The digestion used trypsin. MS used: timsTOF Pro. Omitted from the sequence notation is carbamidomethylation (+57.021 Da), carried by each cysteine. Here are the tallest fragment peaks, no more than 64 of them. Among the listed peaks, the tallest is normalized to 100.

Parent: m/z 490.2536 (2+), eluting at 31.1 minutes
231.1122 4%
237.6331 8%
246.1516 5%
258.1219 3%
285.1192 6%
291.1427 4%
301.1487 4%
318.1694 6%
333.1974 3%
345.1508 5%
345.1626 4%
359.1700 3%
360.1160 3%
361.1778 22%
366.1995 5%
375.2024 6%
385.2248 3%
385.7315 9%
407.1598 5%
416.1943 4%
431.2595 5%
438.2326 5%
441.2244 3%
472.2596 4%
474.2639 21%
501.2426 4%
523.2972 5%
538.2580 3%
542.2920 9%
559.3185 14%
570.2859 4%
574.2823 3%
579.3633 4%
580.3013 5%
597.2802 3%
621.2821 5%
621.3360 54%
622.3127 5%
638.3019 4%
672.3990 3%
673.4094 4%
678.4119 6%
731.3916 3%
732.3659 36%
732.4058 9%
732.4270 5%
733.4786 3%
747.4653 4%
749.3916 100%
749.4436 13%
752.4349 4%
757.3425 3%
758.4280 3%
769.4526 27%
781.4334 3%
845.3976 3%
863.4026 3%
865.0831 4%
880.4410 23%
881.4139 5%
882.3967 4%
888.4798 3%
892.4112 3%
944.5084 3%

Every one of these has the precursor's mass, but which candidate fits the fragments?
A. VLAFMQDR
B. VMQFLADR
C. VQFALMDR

B, sequence VMQFLADR. The matched b and y ions number 2 for A, 9 for B and 3 for C.

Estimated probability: 98%
Marked peaks:
749.3916 → y6+
621.3360 → y5+
732.3659 → y6-NH3+
880.4410 → y7+
361.1778 → y3+
474.2639 → y4+
237.6331 → y4++
375.2024 → y6++
366.1995 → y6-H2O++
231.1122 → b2+
731.3916 → y6-H2O+
359.1700 → b3+
863.4026 → y7-NH3+